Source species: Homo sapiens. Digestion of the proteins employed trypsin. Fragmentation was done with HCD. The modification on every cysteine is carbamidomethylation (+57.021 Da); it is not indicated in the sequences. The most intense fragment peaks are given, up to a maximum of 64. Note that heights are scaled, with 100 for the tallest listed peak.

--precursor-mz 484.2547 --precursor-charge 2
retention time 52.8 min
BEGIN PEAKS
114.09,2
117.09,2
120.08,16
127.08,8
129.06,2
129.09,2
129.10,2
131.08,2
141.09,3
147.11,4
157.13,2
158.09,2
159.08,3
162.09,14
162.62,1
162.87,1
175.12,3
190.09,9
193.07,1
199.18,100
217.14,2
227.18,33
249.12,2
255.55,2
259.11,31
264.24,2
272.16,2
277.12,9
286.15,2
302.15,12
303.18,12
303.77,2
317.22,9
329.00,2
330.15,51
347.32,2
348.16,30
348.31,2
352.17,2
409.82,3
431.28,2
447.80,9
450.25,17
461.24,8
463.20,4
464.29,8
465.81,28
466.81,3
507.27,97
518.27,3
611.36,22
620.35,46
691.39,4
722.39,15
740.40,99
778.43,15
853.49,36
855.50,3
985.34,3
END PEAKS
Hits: {"(ac)-FSALGFGAR": 0.99}
Precursor error: +2.6 ppm; Explained intensity: 47%; Backbone bonds with an ion: 7 of 8; Organism: Homo sapiens; Precursor neutral mass: 966.495 Da
What each peak is: 120.08 is immonium F; 131.08 is int. SA-CO; 158.09 is y1-NH3; 159.08 is int. SA; 162.09 is a1; 175.12 is y1; 190.09 is b1; 249.12 is a2; 259.11 is b2-H2O; 272.16 is int. SAL; 277.12 is b2; 286.15 is y3-NH3; 303.18 is y3; 330.15 is b3-H2O; 348.16 is b3; 450.25 is y4; 461.24 is b4; 507.27 is y5; 518.27 is b5; 620.35 is y6; 691.39 is y7; 778.43 is y8